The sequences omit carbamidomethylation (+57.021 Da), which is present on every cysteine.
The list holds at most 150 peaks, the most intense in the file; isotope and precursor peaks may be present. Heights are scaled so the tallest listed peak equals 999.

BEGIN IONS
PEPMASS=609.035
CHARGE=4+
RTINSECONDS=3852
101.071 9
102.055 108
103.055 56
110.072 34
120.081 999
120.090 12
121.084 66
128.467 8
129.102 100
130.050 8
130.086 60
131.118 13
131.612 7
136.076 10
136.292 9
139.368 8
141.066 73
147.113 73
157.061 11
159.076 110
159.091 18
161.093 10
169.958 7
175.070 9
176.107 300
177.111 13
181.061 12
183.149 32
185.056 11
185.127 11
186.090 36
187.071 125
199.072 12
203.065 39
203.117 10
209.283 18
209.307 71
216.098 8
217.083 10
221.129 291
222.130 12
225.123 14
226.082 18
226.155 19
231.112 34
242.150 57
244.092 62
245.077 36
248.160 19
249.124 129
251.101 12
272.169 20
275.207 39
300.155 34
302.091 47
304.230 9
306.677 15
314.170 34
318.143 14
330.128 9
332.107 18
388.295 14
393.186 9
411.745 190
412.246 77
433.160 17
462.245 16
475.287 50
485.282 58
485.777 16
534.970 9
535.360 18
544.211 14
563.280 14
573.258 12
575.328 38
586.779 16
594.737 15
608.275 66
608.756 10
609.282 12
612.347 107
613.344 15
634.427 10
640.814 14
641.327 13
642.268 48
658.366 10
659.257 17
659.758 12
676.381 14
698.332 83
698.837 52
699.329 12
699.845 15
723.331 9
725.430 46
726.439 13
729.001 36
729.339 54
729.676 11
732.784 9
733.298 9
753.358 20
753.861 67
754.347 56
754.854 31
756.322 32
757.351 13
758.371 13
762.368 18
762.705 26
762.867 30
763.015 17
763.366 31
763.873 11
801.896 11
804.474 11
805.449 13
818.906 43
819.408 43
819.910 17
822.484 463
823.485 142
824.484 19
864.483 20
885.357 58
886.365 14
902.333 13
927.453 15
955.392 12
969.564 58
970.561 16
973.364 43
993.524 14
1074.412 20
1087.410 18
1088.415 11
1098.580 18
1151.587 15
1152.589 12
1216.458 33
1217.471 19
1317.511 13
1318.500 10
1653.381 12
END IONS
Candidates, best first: {"FTSDEPKDDDANEFPIHNLTK": "near certain"}
Modifications: none
Formula: C106H157N27O39
Cleavages seen: 10 of 20
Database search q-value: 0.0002
Neutral mass: 2432.111 Da
Residues the ladder does not order: F1-T2, S3-E5, P6-N12, N18-L19
Identified fragments: y1 (147.11) | y2 (248.16) | y4 (475.29) | y5 (612.35) | y5++ (306.68) | y6 (725.43) | y7 (822.48) | y7++ (411.75) | y8 (969.56) | y8++ (485.28) | y9 (1098.58) | y16++ (927.45) | y19+++ (729.00) | b2 (249.12) | b13++ (732.78) | b19+++ (729.34) | b20+++ (763.02) | y1-H2O (129.10) | y1-NH3 (130.09) | y7-H2O (804.47) | y7-NH3 (805.45) | b2-H2O (231.11) | b3-H2O (318.14) | b6-H2O (659.26) | b12-H2O (1317.51) | a2 (221.13) | internal SD-CO (175.07) | internal SD-H2O (185.06) | internal SD (203.07) | internal NE-CO (216.10) | internal DE-CO (217.08) | internal NE-H2O (226.08) | internal PK (226.16) | internal NE (244.09) | internal DE (245.08) | internal SDE (332.11) | internal TSDE (433.16) | internal PIHN (462.25) | internal PIHNL (575.33) | internal PIHNLT (676.38) | imm(E) (102.06) | imm(H) (110.07) | imm(F) (120.08) | imm(F) iso1 (121.08) | a2 iso1 (222.13) | y7++ iso1 (412.25) | y6 iso1 (726.44) | b19+++ iso1 (729.68) | y7 iso1 (823.49) | y7 iso2 (824.48) | y8 iso1 (970.56)
Probable co-eluting peptide: GELQDESAEDDVFLKK/3 at m/z 608.29, with b2 (187.07) | y2 (275.21) | b3 (300.16) | y3 (388.30) | y4 (535.36) | y5 (634.43) | y7 (864.48) | y8 (993.52) | y10 (1151.59)

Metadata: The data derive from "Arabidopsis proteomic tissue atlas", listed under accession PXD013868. The sample was obtained from Arabidopsis thaliana. Experimental condition: strain: Columbia-0; genotype: wild type. Protease: trypsin. Spectra were acquired by HCD fragmentation; the instrument was Q Exactive HF.